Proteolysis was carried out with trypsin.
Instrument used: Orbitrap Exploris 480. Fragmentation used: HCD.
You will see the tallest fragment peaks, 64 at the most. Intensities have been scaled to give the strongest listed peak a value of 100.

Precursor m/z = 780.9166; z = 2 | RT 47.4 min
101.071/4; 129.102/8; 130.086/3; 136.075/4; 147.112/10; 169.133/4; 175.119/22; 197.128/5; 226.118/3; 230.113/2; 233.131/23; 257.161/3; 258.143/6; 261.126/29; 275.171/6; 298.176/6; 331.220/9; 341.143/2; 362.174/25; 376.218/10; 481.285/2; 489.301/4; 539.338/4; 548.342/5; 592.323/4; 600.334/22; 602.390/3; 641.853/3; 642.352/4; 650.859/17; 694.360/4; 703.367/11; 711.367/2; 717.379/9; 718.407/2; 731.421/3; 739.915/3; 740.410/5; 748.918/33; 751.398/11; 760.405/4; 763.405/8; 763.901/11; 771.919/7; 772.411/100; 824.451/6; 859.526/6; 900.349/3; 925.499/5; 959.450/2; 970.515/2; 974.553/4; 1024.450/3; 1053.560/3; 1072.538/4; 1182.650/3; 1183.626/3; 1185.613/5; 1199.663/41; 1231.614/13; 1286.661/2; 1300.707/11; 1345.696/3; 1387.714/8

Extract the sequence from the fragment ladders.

The precursor at m/z 780.9166, charge 2+, has a neutral mass of 1559.819 Da.

Reading from the C-terminal end, the y series starts at water plus a proton (19.018):
y1 147.112: +128.094 = K
y2 275.171: +128.059 = Q
y3 376.218: +101.047 = T
y4 489.301: +113.083 = L/I
y5 602.390: +113.089 = L/I
y6 731.421: +129.031 = E
y7 859.526: +128.105 = K
y8 974.553: +115.027 = D
y10 1199.663: +225.110 = a gap that may be P + Q (this step gives no order)
y11 1300.707: +101.044 = T
How far from the last y ion to MH+? 260.12 = a gap that may be L/I + M(+15.99), or P + Y (this step gives no order)

The b-ion series, read from the N-terminus, with a start of 1.007 (one proton):
b2 261.126: +260.119 = a gap that may be L/I + M(+15.99), or P + Y (this step gives no order)
b3 362.174: +101.048 = T
b 959.450: +597.276 = a gap (residues unknown)
b 1072.538: +113.088 = L/I
b 1185.613: +113.075 = L/I
b 1286.661: +101.048 = T
End of the b ladder to MH+ - H2O: 256.15 = a gap that may be K + Q (this step gives no order)

Partial sequence: <gap 260.119>T<gap 225.110>DKELLTQK. Any L could be I.

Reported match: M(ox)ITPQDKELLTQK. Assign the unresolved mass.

M(ox)I accounts for the 260.119 gap (calc. 260.119).
PQ accounts for the 225.110 gap (calc. 225.111).
Peptide mass: 1559.823 Da (calculated).

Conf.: 0.99
Peak assignments: 772.411 (parent-17(2+)), 1199.663 (y10), 748.918 (parent-64(2+)), 261.126 (b2), 362.174 (b3), 233.131 (a2), 600.334 (y10(2+)), 650.859 (y11(2+)), 1300.707 (y11), 376.218 (y3), 147.112 (y1), 129.102 (y1-18), 771.919 (parent-18(2+)), 258.143 (y2-17), 298.176 (b3-64), 859.526 (y7), 275.171 (y2), 197.128 (b2-64), 1185.613 (b10), 1072.538 (b9), 974.553 (y8), 489.301 (y4), 101.071 (immonium Q), 642.352 (y11-18(2+) M+1), 731.421 (y6), 641.853 (y11-18(2+)), 257.161 (y2-18), 602.390 (y5), 130.086 (y1-17), 226.118 (internal PQ), 341.143 (internal PQD), 1286.661 (b11), 711.367 (internal PQDKEL), 959.450 (b8), 230.113 (internal TQ)